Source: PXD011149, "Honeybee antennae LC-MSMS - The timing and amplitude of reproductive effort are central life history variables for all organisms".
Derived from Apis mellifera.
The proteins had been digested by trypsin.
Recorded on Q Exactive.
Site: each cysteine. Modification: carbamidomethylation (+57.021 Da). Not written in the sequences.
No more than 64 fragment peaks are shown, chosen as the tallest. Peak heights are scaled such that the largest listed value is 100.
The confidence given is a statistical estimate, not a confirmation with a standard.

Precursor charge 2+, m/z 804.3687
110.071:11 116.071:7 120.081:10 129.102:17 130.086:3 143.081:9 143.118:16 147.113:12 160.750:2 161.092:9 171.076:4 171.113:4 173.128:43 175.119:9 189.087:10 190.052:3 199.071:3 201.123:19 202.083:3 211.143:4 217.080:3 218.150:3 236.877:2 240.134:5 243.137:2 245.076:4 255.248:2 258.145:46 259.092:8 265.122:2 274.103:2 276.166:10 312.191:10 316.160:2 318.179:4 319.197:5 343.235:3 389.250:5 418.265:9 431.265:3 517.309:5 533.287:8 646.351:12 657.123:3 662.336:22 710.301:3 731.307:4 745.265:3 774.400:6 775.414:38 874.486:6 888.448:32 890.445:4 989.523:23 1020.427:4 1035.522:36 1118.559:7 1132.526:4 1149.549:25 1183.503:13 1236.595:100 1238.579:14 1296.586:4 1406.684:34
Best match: STGDEEDVIEDVTAK (prob. 0.99)
Chemical formula: C65H106N16O31 | Monoisotopic mass: 1606.7210 Da | Intensity explained: 27% | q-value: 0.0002 | Protein: Uncharacterized protein LOC413936 isoform X1 (LOC413936, A0A7M7L6D3) | Location: 302-316 | Protein's organism: Apis mellifera
Marked peaks: 129.102 -> y1-18 | 130.086 -> y1-17 | 147.113 -> y1 | 161.092 -> a2 | 171.076 -> b2-18 | 189.087 -> b2 | 201.123 -> y2-17 | 218.150 -> y2 | 274.103 -> TGD internal | 319.197 -> y3 | 418.265 -> y4 | 533.287 -> y5 | 662.336 -> y6 | 775.414 -> y7 | 874.486 -> y8 | 989.523 -> y9 | 1118.559 -> y10